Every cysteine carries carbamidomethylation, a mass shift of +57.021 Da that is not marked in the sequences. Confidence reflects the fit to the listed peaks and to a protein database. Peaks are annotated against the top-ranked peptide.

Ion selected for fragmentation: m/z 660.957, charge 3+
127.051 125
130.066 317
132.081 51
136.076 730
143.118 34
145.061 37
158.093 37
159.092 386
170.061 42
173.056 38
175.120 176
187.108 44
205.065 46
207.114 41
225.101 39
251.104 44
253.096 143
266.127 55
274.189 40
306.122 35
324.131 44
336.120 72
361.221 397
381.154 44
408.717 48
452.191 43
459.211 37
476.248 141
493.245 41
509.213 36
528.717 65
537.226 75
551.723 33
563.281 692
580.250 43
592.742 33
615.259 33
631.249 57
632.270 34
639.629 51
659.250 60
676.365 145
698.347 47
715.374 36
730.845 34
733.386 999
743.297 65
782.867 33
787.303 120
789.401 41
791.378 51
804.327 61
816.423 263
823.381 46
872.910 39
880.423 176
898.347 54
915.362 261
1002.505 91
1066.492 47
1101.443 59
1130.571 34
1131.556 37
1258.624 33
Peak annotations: 136.076 immonium Y, 145.061 a2, 158.093 y1-17, 159.092 immonium W, 173.056 b2, 175.120 y1, 187.108 SV internal, 205.065 M[Oxidation]G internal, 225.101 DH-28 internal, 253.096 DH internal, 266.127 HQ internal, 274.189 y2, 324.131 ADH internal, 336.120 b3, 361.221 y3, 381.154 DHQ internal, 452.191 ADHQ internal, 476.248 y4, 509.213 DHQQ internal, 563.281 y5, 631.249 a6, 639.629 p-64(3+), 659.250 b6, 676.365 y6, 715.374 y7-18, 733.386 y7, 787.303 b7, 791.378 y14-64(2+), 816.423 y8-64, 823.381 y14(2+), 880.423 y8, 915.362 b8, 1002.505 y9-64, 1101.443 b9, 1258.624 y11-64
Candidate: GDYADHQQWM[Oxidation]GLSDSVR (0.99)
Share of listed intensity explained: 78%; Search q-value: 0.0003; Protein: Gamma-crystallin D (CRYGD, P07320); Position in protein: 61-77

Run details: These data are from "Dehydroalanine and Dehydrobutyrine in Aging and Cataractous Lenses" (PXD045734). Sample: Homo sapiens. Conditions of this sample: material: lens fiber cells; extract: urea-insoluble fraction. Cleaved with trypsin. MS/MS on Q Exactive, fragmentation by HCD.